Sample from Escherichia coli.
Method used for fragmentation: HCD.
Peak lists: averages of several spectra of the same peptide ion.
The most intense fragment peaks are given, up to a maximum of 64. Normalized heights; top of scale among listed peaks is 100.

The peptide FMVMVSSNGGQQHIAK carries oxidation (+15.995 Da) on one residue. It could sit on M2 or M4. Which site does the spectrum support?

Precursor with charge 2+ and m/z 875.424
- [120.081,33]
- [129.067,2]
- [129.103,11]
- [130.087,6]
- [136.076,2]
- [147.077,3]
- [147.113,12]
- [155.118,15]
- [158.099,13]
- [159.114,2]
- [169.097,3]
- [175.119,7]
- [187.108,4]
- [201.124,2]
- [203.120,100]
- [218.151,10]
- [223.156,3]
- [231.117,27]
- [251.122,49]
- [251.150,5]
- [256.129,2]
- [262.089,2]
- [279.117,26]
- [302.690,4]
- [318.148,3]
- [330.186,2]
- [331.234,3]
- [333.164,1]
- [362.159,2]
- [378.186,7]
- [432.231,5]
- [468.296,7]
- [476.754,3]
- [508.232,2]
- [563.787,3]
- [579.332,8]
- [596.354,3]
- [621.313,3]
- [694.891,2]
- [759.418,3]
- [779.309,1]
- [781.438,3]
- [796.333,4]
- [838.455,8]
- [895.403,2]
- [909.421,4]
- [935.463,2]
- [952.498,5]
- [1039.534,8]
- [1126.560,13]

M4 accounts for b2 at 279.117 and b3 at 378.186, which M2 cannot do. The peptide is FMVM[Oxidation]VSSNGGQQHIAK, with the modification on M4.

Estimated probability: 99%
Fragment annotation:
120.081 → imm(F)
129.103 → y1-H2O
130.087 → y1-NH3
147.113 → y1
159.114 → internal-VS-CO
169.097 → internal-VS-H2O
187.108 → internal-VS
201.124 → y2-NH3
203.120 → internal-MV-CO
218.151 → y2
223.156 → internal-HI-CO
231.117 → internal-MV
251.122 → a2
251.150 → internal-HI
279.117 → b2
331.234 → y3
378.186 → b3
468.296 → y4
476.754 → y9²⁺
563.787 → y11²⁺
579.332 → y5-NH3
596.354 → y5
781.438 → y7
838.455 → y8
935.463 → y9-NH3
952.498 → y9
1039.534 → y10
1126.560 → y11